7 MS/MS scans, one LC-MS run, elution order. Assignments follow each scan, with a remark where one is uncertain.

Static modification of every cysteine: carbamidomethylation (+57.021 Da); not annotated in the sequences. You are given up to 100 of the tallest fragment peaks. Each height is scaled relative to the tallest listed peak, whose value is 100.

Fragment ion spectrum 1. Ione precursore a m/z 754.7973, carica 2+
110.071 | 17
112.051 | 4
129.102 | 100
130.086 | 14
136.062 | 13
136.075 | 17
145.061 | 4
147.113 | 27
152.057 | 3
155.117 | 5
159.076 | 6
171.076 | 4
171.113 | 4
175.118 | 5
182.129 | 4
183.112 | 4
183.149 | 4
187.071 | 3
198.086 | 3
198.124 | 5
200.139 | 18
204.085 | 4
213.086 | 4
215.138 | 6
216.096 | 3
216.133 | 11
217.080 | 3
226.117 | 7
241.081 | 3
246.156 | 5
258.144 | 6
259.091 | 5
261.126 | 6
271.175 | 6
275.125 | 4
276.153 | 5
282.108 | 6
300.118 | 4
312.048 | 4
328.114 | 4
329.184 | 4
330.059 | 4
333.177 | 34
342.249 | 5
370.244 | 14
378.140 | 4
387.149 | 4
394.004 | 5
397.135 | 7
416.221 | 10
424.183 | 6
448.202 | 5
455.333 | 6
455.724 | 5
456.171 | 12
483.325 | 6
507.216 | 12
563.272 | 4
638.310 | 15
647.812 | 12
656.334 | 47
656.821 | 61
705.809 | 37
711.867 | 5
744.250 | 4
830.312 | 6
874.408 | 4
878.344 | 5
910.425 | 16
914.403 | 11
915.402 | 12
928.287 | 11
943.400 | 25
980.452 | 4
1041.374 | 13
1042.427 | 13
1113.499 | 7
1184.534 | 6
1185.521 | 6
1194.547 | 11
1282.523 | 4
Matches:
  KAAVLS(ph)DS(ph)EDGEK | 99%
Cleavages seen: 9 of 12 | Order taken from the database: K1-A2, S6-D7, S8-E9
Peak annotations:
147.113,y(1)
276.153,y(2)
333.177,y(3)
448.202,y(4)
744.250,y(6)
200.139,b(2)
271.175,b(3)
370.244,b(4)
483.325,b(5)
129.102,y(1)-H2O
130.086,y(1)-NH3
258.144,y(2)-H2O
928.287,y(8)-H3PO4
1041.374,y(9)-H3PO4
1282.523,y(12)-H3PO4
182.129,b(2)-H2O
183.112,b(2)-NH3
342.249,a(4)
455.333,a(5)
705.809,p-H3PO4 2+

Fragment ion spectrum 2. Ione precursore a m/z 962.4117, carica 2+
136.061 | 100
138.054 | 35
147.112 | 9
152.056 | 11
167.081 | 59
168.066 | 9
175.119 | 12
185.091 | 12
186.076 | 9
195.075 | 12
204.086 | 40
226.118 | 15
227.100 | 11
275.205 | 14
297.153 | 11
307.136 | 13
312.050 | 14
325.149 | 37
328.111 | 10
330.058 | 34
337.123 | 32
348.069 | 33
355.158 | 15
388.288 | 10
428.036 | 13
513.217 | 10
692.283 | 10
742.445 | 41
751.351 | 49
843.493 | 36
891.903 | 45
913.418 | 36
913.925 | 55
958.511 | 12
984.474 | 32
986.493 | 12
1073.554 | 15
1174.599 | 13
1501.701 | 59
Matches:
  ASPS(ph)PDDTDDTPQELKK | 80%
  AS(ph)PSPDDTDDTPQELKK | 15%
These differ only in where the modification sits.
Peak annotations (best match):
147.112,y(1)
275.205,y(2)
388.288,y(3)
742.445,y(6)
843.493,y(7)
958.511,y(8)
1073.554,y(9)
1174.599,y(10)
1501.701,y(13)
751.351,y(13) 2+
325.149,b(4)-H3PO4
913.418,p-H3PO4 2+
328.111,PDD internal
355.158,PQE internal
913.925,p-H3PO4 2+ iso1

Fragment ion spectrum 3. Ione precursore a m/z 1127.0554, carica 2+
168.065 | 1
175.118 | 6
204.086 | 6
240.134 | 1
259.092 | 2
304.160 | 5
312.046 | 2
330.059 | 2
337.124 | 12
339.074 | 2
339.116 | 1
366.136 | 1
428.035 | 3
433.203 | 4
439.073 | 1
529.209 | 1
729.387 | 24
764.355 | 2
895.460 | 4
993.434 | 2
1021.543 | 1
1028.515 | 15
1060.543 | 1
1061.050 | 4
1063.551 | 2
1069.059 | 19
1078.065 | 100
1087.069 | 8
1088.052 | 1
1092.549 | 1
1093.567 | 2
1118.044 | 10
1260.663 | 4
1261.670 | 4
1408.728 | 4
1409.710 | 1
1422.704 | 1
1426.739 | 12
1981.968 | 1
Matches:
  ENAVAPSPVRAPAPS(ph)PAKEER | 90%
Cleavages seen: 6 of 20 | Order taken from the database: E1-R10, A11-A13, P14-S15, P16-K18
Peak annotations:
175.118,y(1)
304.160,y(2)
433.203,y(3)
729.387,y(6)
993.434,y(8)
1021.543,b(10)
1260.663,b(13)
895.460,y(8)-H3PO4
1063.551,y(10)-H3PO4
1426.739,b(15)-H3PO4
1078.065,p-H3PO4 2+
1118.044,p-H2O 2+
240.134,APA internal
259.092,EE internal
1261.670,b(13) iso1

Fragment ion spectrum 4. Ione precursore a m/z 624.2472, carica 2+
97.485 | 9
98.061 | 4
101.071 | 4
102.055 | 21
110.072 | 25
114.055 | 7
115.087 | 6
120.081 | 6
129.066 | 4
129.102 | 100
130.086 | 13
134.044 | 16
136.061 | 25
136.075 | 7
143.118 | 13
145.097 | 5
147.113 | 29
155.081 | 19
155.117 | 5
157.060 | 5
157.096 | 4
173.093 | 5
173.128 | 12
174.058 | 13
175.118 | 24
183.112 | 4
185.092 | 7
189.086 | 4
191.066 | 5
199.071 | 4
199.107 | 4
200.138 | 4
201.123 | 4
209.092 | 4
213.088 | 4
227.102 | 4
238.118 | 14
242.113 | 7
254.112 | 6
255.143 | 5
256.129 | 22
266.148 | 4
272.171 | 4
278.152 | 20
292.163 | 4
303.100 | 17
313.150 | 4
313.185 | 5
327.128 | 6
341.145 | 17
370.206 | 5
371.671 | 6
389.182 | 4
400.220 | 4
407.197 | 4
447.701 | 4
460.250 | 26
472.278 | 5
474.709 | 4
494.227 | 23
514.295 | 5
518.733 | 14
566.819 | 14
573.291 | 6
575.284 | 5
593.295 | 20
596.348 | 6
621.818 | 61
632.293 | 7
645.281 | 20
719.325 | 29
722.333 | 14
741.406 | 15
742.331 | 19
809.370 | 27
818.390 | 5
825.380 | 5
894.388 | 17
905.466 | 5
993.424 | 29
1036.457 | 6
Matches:
  (ac)-AAS(ph)SSEVSEMK | 80%
  (ac)-AASS(ph)SEVSEMK | 15%
These differ only in where the modification sits.
Peak annotations (best match):
147.113,y(1)
278.152,y(2)
407.197,y(3)
494.227,y(4)
593.295,y(5)
722.333,y(6)
809.370,y(7)
114.055,b(1)
185.092,b(2)
129.102,y(1)-H2O
130.086,y(1)-NH3
389.182,y(3)-H2O
575.284,y(5)-H2O
1036.457,y(10)-H3PO4
518.733,y(10)-H3PO4 2+
254.112,b(3)-H3PO4
341.145,b(4)-H3PO4
157.096,a(2)
102.055,immonium E

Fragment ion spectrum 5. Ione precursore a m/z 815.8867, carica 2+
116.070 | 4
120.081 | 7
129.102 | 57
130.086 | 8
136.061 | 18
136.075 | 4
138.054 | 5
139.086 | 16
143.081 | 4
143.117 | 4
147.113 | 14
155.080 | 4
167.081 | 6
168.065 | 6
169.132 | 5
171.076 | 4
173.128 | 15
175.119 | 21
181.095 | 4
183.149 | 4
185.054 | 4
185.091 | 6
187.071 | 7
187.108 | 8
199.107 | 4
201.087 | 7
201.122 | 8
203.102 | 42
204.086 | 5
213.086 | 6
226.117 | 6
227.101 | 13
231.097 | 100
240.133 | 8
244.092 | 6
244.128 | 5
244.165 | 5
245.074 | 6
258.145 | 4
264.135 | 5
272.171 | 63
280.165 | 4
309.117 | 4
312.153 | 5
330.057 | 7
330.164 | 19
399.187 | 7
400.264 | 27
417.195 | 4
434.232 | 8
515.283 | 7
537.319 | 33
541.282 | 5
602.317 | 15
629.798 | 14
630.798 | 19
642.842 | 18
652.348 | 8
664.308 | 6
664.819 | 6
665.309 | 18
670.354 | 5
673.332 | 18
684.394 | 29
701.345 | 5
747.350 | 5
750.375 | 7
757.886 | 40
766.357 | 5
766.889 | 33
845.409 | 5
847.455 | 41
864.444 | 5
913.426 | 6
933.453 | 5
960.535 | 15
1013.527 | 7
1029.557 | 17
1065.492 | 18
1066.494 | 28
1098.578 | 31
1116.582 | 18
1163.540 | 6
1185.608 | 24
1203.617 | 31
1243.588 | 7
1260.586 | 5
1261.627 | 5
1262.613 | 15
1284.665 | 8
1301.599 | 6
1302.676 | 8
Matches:
  TEVSSS(ph)IYFHKPR | 98%
Cleavages seen: 10 of 12 | Order taken from the database: T1-E2, S5-S6
Peak annotations:
175.119,y(1)
272.171,y(2)
400.264,y(3)
537.319,y(4)
684.394,y(5)
847.455,y(6)
960.535,y(7)
1301.599,y(10)
231.097,b(2)
330.164,b(3)
417.195,b(4)
1029.557,y(8)-H3PO4
515.283,y(8)-H3PO4 2+
1116.582,y(9)-H3PO4
1203.617,y(10)-H3PO4
602.317,y(10)-H3PO4 2+
1302.676,y(11)-H3PO4
213.086,b(2)-H2O
312.153,b(3)-H2O
399.187,b(4)-H2O
1261.627,b(11)-H3PO4
203.102,a(2)
766.889,p-H3PO4 2+
187.108,VS internal
120.081,immonium F
136.075,immonium Y

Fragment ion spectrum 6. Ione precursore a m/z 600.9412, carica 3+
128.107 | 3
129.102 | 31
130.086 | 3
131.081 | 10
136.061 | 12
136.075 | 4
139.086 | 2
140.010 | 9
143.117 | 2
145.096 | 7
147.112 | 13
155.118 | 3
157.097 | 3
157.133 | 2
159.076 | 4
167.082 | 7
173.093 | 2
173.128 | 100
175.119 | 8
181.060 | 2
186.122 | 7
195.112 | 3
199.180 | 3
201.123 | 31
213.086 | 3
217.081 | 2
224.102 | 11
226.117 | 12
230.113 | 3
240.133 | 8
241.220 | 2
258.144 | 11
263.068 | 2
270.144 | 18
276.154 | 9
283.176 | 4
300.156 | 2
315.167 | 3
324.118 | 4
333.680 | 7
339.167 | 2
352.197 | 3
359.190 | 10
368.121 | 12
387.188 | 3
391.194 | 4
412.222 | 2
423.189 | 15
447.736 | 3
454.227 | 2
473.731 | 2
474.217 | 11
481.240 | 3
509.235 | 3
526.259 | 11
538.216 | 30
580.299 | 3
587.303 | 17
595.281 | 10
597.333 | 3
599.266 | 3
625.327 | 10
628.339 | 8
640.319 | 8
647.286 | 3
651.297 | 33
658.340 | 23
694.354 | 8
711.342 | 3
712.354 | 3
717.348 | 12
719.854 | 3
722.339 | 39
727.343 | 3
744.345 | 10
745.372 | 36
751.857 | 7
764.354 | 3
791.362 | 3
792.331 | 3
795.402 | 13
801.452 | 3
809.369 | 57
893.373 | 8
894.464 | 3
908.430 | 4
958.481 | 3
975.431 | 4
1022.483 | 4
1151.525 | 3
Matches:
  SLS(ph)PGKENVSALDM(ox)EK | 99%
Cleavages seen: 12 of 15 | Order taken from the database: S1-L2, P4-K6
Peak annotations:
147.112,y(1)
276.154,y(2)
423.189,y(3)
538.216,y(4)
651.297,y(5)
722.339,y(6)
809.369,y(7)
908.430,y(8)
1022.483,y(9)
1151.525,y(10)
717.348,y(13) 2+
201.123,b(2)
368.121,b(3)
893.373,b(8)
129.102,y(1)-H2O
130.086,y(1)-NH3
258.144,y(2)-H2O
359.190,y(3)-CH4SO
474.217,y(4)-CH4SO
587.303,y(5)-CH4SO
658.340,y(6)-CH4SO
745.372,y(7)-CH4SO
791.362,y(7)-H2O
958.481,y(9)-CH4SO
751.857,y(14)-H3PO4 2+
270.144,b(3)-H3PO4
795.402,b(8)-H3PO4
894.464,b(9)-H3PO4
447.736,b(9)-H3PO4 2+
173.128,a(2)
131.081,SA-CO internal
159.076,SA internal
186.122,GK internal
263.068,DM(ox) internal
283.176,PGK internal
300.156,ALD internal
315.167,GKE internal
387.188,SALD internal
526.259,PGKEN internal
625.327,PGKENV internal

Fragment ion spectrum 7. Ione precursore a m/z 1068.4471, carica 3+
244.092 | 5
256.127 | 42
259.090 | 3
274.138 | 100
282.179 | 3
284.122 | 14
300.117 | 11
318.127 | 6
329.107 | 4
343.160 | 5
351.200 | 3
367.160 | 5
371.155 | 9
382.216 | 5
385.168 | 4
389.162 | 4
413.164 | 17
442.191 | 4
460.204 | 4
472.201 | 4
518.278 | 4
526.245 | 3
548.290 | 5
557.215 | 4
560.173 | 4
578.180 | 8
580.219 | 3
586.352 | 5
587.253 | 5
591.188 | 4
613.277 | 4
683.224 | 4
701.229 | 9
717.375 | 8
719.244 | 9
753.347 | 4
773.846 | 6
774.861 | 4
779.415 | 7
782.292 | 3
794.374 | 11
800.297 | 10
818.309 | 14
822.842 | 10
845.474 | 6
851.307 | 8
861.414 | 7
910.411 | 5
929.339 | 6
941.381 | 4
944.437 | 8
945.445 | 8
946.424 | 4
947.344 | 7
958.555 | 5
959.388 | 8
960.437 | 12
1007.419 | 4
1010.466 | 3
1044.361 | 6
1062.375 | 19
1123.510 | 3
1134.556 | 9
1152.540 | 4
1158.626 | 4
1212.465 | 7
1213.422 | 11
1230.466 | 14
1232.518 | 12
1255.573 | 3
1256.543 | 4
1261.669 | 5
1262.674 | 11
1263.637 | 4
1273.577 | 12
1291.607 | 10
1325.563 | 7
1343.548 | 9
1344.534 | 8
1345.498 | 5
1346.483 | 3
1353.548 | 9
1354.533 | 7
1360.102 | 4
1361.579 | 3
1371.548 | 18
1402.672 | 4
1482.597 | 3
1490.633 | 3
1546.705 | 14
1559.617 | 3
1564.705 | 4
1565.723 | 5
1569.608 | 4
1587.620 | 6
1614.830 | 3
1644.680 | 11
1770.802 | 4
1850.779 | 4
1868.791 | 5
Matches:
  DGSSEDQVEDPALSEPGEEPQRPS(ph)PSEPGT | 80%
  DGSSEDQVEDPALSEPGEEPQRPSPS(ph)EPGT | 5%
These differ only in where the modification sits.
Peak annotations (best match):
274.138,y(3)
587.253,y(6)
851.307,y(8)
1007.419,y(9)
1232.518,y(11)
1361.579,y(12)
1644.680,y(15)
822.842,y(15) 2+
591.188,b(6)
719.244,b(7)
818.309,b(8)
947.344,b(9)
1062.375,b(10)
1230.466,b(12)
1343.548,b(13)
1559.617,b(15)
256.127,y(3)-H2O
385.168,y(4)-H2O
472.201,y(5)-H2O
753.347,y(8)-H3PO4
1134.556,y(11)-H3PO4
1344.534,y(12)-NH3
1546.705,y(15)-H3PO4
773.846,y(15)-H3PO4 2+
329.107,b(4)-H2O
701.229,b(7)-H2O
800.297,b(8)-H2O
929.339,b(9)-H2O
1044.361,b(10)-H2O
1212.465,b(12)-H2O
1213.422,b(12)-NH3
244.092,DQ internal
259.090,EE internal
282.179,PAL internal
284.122,DPA internal
343.160,DQV internal
371.155,SEPG internal
382.216,PQR internal
413.164,EDPA internal
578.180,PS(ph)PSE internal

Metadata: The study's record names Macaca mulatta and Rattus norvegicus. The sample: material: dorsolateral prefrontal cortex; time: 7 years of age; age group: young; extract: heat-stable fraction, TiO2 phosphopeptide enrichment. Protein digestion was performed with trypsin. Instrument for these spectra: Q Exactive.